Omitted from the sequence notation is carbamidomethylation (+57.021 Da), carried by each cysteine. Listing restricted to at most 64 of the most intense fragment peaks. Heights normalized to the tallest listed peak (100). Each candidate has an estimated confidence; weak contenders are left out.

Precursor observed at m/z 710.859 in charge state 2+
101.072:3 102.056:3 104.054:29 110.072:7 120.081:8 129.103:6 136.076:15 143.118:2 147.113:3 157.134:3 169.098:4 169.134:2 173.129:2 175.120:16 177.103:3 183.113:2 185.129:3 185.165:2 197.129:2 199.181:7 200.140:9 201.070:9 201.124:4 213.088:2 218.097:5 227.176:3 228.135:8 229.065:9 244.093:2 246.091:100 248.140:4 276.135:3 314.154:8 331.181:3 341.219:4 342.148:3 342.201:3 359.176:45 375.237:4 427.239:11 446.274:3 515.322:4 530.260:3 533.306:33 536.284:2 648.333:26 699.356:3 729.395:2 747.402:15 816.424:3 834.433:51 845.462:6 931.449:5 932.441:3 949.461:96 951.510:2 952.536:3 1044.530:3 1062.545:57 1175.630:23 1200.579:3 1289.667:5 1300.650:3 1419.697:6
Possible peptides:
  MNLLDSVDSASLR	0.99
Mods: none | Formula: C58H101N17O22S | Theoretical neutral mass: 1419.7028 Da | Explained intensity: 80% | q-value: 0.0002 | From protein: Large ribosomal subunit protein bL19 (rplS, A0ABY3YXD9) | Protein's organism: Streptomyces rimosus | Order not fixed by the main ion series: S11-L12
Fragment annotation: {"104.054": "immonium M", "173.129": "SL-28 internal", "175.120": "y1", "183.113": "SL-18 internal", "199.181": "LL-28 internal", "200.140": "NL-28 internal", "201.124": "SL internal", "218.097": "a2", "227.176": "LL internal", "228.135": "NL internal", "229.065": "b2-17", "246.091": "b2", "331.181": "a3", "341.219": "NLL internal", "342.148": "b3-17", "342.201": "LLD internal", "359.176": "b3", "375.237": "y3", "446.274": "y4", "533.306": "y5", "648.333": "y6", "729.395": "y7-18", "747.402": "y7", "816.424": "y8-18", "834.433": "y8", "931.449": "y9-18", "932.441": "y9-17", "949.461": "y9", "1044.530": "y10-18", "1062.545": "y10", "1175.630": "y11", "1289.667": "y12"}

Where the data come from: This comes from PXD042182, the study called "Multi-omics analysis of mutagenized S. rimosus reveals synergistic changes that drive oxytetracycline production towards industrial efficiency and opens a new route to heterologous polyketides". Taxon: Streptomyces rimosus subsp. rimosus. Sample conditions: material: cells. The sample was digested using trypsin. The mass spectrometer was Q Exactive HF. Fragment peaks have been charge-reduced to 1+ wherever their charge could be determined.